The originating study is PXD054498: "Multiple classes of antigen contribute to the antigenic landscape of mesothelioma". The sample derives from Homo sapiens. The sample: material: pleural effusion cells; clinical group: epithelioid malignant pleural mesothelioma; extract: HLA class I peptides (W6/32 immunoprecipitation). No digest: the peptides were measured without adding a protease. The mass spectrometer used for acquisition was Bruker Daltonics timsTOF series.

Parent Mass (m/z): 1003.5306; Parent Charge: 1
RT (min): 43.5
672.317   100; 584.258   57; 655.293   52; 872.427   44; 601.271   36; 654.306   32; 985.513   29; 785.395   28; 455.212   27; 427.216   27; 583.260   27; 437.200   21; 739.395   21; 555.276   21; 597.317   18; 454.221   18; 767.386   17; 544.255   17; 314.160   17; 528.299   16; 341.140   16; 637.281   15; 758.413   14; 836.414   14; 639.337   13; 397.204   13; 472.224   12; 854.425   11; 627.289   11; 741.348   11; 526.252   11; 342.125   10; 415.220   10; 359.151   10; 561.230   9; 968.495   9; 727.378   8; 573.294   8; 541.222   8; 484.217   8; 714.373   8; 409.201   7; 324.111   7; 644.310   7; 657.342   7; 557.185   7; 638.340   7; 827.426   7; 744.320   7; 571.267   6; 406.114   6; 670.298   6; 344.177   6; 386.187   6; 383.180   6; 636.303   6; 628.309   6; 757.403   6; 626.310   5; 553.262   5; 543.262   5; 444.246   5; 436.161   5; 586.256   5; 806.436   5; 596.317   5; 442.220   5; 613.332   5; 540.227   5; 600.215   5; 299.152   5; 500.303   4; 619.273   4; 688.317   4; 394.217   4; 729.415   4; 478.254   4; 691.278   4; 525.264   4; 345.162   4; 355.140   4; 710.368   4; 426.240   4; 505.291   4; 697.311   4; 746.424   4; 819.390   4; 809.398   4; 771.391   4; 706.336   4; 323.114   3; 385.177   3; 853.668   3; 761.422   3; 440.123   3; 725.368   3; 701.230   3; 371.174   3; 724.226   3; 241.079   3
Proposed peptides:
1. QETLEALSL (99%)
PTMs: none | Molecular formula: C43H74N10O17 | Matched intensity: 47% | Bonds covered: 7 of 8 | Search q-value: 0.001 | Source protein: SEC23-interacting protein (SEC23IP, Q9Y6Y8) | Residues: 650-658 | Measured neutral mass: 1002.523 Da | Order not shown by the fragments: Q1-E2
Interpreted peaks:
ion	m/z
y7	746.424
b3 +QET	359.151
b4 +L	472.224
b5 +E	601.271
b6 +A	672.317
b7 +L	785.395
b8 +S	872.427
b4-H2O	454.221
b4-NH3	455.212
b5-H2O	583.260
b5-NH3	584.258
b6-H2O	654.306
b6-NH3	655.293
b7-H2O	767.386
b8-H2O	854.425
a4	444.246
a6	644.310
a7	757.403
p-H2O	985.513
ETL internal	344.177
TLEA internal	415.220